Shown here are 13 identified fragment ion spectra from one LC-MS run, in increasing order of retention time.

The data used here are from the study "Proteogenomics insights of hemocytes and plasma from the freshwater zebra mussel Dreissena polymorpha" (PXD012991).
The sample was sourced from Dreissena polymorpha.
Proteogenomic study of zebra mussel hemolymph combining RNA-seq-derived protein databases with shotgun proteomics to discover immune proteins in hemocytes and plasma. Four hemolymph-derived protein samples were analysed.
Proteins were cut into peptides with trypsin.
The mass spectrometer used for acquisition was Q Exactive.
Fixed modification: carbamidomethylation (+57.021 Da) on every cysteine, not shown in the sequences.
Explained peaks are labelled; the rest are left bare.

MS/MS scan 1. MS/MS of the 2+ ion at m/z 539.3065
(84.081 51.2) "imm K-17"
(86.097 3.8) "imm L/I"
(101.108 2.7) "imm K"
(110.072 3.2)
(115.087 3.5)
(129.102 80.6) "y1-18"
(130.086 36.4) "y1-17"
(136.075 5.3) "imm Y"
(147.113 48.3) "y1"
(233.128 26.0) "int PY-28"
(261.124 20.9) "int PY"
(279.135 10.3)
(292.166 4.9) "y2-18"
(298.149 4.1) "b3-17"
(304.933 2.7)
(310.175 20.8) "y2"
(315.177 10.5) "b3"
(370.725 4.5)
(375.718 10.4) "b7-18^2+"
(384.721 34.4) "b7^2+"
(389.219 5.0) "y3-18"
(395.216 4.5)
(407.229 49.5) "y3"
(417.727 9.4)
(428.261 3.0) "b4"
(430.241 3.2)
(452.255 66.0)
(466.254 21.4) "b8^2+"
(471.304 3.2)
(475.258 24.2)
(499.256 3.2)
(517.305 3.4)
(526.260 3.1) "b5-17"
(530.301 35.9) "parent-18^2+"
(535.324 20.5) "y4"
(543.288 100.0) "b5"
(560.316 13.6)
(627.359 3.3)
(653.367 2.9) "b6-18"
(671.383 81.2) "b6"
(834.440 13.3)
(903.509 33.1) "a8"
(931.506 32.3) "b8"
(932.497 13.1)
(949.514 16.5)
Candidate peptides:
  TGRLDKPYK	99%
Formula: C48H80N14O14; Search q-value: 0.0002; Organism: Dreissena polymorpha

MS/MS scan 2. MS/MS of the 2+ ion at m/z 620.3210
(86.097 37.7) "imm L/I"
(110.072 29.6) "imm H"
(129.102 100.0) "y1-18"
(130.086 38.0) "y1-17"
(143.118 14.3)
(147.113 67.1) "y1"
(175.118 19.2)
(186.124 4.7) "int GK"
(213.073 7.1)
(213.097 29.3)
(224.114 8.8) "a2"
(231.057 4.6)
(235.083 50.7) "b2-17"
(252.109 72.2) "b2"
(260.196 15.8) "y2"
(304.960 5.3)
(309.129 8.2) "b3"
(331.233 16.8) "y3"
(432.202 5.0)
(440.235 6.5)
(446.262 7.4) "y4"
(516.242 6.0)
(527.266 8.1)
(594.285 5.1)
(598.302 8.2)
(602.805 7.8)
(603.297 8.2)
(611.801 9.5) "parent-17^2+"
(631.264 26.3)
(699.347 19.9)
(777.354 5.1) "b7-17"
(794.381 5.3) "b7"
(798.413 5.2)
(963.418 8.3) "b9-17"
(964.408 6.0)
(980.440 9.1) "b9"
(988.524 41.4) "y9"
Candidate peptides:
  NHGKEIDDAIK	99%
Formula: C52H86N16O19; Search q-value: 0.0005; Organism: Dreissena polymorpha

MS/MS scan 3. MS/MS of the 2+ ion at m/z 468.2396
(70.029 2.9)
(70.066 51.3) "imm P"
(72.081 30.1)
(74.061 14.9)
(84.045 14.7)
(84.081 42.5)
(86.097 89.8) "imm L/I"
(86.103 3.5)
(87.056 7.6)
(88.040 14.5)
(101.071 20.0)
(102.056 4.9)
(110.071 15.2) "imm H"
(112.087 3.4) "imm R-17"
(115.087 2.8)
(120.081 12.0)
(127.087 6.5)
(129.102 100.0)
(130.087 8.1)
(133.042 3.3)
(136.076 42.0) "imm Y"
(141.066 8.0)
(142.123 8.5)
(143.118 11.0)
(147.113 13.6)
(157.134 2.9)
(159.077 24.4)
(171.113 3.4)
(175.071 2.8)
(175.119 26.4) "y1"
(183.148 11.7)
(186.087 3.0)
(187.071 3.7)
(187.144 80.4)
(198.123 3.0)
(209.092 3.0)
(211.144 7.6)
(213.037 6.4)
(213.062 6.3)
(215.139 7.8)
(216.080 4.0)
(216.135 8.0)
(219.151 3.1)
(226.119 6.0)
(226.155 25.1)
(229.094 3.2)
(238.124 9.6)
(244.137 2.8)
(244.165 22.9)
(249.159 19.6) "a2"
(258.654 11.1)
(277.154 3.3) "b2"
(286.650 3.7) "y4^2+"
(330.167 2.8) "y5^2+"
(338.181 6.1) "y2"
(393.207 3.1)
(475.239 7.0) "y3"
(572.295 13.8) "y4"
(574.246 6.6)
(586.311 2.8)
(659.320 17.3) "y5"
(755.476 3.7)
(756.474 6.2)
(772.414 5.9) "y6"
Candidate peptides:
  YLSPHYR	99%
Formula: C44H62N12O11; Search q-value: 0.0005; Organism: Dreissena polymorpha

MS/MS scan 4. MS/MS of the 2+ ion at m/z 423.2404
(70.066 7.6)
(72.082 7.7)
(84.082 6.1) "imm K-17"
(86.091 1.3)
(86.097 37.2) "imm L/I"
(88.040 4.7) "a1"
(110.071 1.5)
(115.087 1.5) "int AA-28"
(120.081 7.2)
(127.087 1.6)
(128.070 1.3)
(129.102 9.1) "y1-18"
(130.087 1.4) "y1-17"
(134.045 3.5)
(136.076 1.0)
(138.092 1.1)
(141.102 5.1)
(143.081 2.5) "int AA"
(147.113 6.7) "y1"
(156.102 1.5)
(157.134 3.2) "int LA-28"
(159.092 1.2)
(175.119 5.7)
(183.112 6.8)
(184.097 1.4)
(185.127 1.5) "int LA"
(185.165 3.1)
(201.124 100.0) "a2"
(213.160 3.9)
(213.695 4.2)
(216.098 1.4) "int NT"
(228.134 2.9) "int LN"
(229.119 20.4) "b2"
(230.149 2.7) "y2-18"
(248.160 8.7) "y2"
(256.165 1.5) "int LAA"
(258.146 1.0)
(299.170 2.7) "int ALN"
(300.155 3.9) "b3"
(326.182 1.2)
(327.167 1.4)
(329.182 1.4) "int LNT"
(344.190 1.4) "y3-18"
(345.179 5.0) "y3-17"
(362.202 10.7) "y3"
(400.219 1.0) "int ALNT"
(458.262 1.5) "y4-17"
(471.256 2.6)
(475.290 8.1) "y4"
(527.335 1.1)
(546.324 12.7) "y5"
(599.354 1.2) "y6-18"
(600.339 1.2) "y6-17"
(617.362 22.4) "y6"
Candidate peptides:
  DLAALNTK	99%
Formula: C36H64N10O13; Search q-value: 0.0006

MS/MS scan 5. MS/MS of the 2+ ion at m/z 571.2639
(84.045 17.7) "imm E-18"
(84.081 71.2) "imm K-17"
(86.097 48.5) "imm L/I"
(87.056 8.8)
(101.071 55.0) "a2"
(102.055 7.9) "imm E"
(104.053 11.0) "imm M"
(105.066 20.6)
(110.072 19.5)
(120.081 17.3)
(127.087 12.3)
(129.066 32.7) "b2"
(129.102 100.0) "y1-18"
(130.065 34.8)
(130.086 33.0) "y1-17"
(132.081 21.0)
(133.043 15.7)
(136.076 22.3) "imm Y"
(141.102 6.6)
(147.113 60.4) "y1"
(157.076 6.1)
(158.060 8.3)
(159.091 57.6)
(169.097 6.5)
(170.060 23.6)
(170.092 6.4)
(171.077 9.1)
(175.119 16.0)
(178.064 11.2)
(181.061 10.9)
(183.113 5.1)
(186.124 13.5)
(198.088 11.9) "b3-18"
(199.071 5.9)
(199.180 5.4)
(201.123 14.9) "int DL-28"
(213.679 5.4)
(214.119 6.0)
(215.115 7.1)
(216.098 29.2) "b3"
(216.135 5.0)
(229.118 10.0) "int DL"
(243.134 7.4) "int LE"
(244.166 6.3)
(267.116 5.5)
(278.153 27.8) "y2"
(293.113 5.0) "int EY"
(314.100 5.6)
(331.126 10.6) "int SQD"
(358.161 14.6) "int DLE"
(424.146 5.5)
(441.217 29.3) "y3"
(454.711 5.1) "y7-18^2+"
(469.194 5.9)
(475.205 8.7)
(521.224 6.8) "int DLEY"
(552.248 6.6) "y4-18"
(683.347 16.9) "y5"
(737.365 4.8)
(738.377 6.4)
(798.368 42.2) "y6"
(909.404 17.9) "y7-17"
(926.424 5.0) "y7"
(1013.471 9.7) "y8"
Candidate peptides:
  GASQDLEYMK	99%
Formula: C48H76N12O18S; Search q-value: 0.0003

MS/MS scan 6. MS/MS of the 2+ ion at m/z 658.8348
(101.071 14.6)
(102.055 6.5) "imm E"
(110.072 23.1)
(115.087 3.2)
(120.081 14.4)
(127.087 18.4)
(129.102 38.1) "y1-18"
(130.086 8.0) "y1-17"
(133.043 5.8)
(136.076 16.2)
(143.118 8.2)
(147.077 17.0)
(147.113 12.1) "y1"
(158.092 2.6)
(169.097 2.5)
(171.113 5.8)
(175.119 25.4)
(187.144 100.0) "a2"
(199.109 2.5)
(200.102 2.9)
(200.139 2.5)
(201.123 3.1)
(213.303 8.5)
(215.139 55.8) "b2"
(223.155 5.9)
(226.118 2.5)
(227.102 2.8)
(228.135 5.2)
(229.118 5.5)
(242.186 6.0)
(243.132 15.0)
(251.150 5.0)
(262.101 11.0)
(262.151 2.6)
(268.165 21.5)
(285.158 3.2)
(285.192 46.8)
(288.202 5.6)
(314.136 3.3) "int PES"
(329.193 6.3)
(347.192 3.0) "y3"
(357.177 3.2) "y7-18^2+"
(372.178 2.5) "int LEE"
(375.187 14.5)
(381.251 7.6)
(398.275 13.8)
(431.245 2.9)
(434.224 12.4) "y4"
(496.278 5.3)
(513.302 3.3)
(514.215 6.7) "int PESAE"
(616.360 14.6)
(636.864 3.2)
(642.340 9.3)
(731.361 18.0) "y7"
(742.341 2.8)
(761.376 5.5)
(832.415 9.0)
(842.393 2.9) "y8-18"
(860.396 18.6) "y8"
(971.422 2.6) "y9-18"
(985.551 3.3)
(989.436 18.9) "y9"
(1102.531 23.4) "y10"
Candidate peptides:
  TILEEAPESAEK	99%
Formula: C56H93N13O23; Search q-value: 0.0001; Organism: Dreissena polymorpha

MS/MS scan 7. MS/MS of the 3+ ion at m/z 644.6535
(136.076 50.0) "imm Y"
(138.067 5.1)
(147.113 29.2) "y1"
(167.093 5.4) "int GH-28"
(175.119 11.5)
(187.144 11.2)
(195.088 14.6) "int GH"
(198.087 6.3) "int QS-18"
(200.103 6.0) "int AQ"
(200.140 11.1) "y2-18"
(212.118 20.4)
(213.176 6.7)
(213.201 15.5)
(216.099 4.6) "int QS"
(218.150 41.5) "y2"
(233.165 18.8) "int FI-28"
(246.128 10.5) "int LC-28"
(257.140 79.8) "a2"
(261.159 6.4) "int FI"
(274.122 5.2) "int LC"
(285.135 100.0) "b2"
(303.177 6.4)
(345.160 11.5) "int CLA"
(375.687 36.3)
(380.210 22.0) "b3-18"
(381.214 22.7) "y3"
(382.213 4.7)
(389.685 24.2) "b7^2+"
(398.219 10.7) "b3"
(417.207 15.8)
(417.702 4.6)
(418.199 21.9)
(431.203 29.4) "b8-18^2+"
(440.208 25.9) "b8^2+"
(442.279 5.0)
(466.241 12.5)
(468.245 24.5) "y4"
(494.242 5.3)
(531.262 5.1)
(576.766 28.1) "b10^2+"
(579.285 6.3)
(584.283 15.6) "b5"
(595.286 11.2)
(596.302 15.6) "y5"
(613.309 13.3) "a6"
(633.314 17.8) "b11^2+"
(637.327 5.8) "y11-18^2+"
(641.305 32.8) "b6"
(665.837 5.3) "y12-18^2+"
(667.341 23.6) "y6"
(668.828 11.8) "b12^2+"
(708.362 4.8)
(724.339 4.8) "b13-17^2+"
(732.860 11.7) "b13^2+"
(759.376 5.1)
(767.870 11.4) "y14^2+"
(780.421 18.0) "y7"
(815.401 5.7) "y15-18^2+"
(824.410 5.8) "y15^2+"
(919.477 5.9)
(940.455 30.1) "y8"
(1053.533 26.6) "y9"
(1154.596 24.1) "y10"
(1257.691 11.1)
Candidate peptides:
  HFIADGHTLCLAQSYAK	99%
Formula: C86H130N24O25S; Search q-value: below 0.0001; Organism: Dreissena polymorpha

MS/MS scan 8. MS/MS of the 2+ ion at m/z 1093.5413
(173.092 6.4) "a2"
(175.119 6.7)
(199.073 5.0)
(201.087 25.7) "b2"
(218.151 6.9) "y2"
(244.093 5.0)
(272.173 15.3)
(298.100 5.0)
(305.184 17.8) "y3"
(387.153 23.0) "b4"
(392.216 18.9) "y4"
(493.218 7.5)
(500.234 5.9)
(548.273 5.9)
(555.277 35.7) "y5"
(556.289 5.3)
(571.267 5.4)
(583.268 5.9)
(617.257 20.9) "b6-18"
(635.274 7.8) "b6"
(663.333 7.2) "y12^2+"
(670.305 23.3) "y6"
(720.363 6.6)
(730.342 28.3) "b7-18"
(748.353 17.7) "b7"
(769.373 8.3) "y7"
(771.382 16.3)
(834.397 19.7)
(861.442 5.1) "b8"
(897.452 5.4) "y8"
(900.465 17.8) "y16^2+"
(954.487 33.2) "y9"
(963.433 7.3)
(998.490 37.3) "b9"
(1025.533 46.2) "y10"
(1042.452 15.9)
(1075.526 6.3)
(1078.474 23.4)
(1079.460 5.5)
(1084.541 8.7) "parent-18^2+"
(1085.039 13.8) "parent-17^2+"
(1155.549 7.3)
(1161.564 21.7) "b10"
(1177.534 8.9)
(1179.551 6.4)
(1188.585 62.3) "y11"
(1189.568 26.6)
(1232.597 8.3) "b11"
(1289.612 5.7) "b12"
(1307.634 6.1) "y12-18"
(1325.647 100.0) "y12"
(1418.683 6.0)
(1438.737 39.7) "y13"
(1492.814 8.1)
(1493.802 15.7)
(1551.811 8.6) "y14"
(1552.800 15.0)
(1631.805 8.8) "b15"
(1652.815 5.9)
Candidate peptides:
  AEADFTLIHYAGKVDYSSAK	99%
Formula: C99H148N24O32; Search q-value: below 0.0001; Organism: Dreissena polymorpha

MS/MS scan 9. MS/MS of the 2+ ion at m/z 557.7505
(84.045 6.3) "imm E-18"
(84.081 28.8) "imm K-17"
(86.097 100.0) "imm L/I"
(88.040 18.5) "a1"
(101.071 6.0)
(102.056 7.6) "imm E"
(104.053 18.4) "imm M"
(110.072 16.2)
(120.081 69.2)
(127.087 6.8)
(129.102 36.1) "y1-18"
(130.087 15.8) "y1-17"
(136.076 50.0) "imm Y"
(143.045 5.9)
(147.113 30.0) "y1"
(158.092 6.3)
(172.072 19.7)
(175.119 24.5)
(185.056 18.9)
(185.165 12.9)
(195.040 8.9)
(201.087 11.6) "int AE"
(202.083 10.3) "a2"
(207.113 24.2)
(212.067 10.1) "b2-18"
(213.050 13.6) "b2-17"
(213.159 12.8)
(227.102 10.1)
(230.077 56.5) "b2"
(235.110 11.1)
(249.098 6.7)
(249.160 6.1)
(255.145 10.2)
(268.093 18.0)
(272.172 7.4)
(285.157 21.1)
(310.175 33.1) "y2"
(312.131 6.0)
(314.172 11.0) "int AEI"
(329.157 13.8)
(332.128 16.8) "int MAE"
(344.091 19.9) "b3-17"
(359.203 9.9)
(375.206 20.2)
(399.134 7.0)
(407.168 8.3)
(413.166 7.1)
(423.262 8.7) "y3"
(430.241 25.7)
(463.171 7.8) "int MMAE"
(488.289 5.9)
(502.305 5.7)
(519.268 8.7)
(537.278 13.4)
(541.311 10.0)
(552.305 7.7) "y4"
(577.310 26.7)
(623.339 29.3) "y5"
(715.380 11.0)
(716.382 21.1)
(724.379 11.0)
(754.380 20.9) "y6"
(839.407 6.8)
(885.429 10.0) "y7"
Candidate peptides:
  DNMMAEIYK	99%
Formula: C47H75N11O16S2; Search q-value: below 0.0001; Organism: Dreissena polymorpha

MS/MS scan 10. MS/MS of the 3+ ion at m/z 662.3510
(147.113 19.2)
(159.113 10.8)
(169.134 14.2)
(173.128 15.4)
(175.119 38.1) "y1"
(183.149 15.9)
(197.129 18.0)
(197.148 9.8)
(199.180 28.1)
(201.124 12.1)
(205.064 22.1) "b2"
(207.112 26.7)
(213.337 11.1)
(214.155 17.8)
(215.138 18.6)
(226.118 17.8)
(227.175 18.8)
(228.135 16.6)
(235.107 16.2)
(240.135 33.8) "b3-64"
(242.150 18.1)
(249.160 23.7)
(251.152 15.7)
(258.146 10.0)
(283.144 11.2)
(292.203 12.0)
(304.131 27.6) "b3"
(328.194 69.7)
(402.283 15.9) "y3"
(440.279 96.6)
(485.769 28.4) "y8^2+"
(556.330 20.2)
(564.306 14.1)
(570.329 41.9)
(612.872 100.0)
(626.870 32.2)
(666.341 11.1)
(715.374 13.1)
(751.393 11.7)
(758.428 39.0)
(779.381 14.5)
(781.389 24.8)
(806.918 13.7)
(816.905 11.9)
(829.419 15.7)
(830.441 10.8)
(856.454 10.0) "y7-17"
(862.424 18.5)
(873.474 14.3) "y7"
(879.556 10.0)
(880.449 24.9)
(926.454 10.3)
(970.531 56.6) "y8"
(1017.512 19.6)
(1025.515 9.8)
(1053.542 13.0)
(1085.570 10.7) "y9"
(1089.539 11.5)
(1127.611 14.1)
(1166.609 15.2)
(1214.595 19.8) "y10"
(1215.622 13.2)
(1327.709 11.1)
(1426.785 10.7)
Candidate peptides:
  M[+15.9949]GVQILIEDPDQLDKVR	99%
Formula: C85H145N23O29S; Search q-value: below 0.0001; Organism: Dreissena polymorpha

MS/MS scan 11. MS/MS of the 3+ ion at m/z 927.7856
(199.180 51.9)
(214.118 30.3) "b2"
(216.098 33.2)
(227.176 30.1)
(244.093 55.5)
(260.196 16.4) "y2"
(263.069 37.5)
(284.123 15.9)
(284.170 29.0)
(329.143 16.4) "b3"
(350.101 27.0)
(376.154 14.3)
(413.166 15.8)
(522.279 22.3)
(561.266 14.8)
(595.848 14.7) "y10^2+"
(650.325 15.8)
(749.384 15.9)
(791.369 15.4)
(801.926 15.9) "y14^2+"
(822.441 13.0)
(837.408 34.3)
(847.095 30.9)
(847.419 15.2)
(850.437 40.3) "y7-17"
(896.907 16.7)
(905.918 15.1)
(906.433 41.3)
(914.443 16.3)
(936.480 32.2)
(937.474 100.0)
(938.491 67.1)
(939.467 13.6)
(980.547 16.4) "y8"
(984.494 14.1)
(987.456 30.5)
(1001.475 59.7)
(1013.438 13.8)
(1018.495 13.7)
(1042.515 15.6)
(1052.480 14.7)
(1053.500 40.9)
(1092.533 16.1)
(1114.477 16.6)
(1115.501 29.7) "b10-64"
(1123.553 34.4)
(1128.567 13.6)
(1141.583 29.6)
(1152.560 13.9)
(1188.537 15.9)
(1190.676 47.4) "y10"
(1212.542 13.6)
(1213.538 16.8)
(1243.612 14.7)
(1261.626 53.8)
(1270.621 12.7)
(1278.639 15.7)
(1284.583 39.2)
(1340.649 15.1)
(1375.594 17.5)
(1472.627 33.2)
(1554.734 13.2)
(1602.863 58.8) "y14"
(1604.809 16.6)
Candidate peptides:
  NVDM[+15.9949]LSDM[+15.9949]IQPADEPILNHLQDIK	90%
Formula: C118H193N31O42S2; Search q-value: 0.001; Organism: Dreissena polymorpha

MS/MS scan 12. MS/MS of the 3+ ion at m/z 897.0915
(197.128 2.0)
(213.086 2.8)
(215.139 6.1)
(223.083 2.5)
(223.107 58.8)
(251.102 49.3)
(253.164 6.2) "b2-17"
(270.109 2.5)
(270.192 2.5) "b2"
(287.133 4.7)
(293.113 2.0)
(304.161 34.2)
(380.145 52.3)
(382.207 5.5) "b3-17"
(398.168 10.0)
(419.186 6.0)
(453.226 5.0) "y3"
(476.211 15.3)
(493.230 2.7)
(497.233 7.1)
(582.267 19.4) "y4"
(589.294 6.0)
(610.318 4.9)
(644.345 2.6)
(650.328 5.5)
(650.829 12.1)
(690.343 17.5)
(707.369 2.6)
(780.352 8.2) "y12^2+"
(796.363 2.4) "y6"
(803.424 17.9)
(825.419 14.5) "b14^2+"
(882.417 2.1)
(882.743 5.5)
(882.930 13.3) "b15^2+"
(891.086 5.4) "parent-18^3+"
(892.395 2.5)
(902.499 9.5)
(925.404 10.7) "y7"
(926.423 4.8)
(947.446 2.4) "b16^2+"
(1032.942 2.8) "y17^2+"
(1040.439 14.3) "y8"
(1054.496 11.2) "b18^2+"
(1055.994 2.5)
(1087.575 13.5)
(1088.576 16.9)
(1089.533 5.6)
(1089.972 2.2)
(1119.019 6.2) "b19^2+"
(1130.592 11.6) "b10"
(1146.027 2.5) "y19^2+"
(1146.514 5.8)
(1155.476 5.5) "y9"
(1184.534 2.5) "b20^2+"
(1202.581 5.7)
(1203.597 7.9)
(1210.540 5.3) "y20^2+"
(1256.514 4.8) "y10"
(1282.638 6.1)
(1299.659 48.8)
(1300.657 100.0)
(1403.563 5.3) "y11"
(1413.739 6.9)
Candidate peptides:
  LRELLTTMGDRFTDDEVDEMFR	99%
Formula: C114H181N31O40S2; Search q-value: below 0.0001; Organism: Dreissena polymorpha

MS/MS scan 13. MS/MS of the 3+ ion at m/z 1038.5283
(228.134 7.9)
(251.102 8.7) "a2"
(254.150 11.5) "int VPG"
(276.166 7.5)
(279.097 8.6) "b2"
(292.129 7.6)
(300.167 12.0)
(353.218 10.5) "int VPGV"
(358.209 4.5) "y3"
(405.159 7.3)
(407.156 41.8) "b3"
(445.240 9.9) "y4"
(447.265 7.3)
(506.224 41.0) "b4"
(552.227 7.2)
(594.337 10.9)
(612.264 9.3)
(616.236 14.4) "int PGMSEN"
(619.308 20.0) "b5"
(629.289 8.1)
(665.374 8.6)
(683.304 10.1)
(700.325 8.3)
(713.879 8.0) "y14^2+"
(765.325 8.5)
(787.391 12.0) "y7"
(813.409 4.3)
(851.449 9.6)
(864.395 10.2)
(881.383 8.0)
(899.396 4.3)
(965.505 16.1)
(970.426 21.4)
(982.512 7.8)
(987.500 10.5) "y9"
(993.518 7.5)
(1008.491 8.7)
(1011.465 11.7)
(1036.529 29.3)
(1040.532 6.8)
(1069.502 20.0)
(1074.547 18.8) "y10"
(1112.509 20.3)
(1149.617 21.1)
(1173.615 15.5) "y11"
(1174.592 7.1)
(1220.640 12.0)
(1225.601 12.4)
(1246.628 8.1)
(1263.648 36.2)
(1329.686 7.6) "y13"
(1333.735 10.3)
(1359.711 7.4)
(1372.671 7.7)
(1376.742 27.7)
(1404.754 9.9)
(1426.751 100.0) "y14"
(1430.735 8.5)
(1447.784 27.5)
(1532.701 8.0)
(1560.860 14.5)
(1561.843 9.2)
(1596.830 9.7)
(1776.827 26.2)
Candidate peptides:
  DYQVLPGMSENPSVAVPGVVSTVVQDSPNK	90%
Formula: C135H217N35O47S; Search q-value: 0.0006; Organism: Dreissena polymorpha